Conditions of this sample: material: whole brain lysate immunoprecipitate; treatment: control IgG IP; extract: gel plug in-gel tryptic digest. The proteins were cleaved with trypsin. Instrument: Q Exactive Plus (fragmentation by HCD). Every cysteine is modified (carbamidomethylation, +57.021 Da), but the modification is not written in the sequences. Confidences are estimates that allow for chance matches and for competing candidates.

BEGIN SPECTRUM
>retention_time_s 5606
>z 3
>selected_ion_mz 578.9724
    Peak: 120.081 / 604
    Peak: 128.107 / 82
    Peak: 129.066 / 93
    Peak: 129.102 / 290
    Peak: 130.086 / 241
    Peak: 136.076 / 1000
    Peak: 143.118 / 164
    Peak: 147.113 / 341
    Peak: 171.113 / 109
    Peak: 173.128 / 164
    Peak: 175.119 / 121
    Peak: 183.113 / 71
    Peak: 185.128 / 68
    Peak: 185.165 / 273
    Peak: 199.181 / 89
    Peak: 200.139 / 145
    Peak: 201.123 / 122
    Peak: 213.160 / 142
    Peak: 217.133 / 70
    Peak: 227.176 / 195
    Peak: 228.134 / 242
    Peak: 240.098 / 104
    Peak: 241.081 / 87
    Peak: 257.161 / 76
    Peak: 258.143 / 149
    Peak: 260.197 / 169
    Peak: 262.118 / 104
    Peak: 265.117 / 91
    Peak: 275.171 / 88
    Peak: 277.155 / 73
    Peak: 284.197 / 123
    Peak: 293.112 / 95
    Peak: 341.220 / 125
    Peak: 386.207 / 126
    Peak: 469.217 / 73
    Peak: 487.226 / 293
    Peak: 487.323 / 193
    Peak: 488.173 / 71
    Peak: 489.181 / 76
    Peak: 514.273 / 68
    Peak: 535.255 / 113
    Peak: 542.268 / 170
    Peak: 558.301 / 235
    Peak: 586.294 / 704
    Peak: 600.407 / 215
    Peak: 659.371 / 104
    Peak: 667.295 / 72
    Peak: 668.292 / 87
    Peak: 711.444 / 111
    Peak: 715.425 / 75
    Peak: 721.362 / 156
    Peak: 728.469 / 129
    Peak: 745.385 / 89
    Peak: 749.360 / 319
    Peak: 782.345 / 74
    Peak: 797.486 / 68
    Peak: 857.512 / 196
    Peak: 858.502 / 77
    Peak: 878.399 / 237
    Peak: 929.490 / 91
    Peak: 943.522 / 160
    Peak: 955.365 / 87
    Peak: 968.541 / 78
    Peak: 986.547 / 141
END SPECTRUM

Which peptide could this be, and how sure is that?
1. NRDTVYEEQINILK, probability 0.99

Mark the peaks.
Y immonium	136.076
b5	586.294
y1	147.113
b6	749.360
b4	487.226
y1-H2O	129.102
IN internal	228.134
y1-NH3	130.086
b7	878.399
a5	558.301
y5	600.407
y7	857.512
IL internal	227.176
y4	487.323
y2	260.197
TV-CO internal	173.128
a6	721.362
IN-CO internal	200.139
y8	986.547
y6	728.469
INI internal	341.220
TV internal	201.123
y6-NH3	711.444
YE internal	293.112
YE-CO internal	265.117
IL-CO internal	199.181
y8-H2O	968.541
b4-H2O	469.217
TV-H2O internal	183.113

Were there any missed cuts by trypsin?
1 missed: after R2.

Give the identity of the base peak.
It is Y immonium at m/z 136.076: the immonium ion of tyrosine.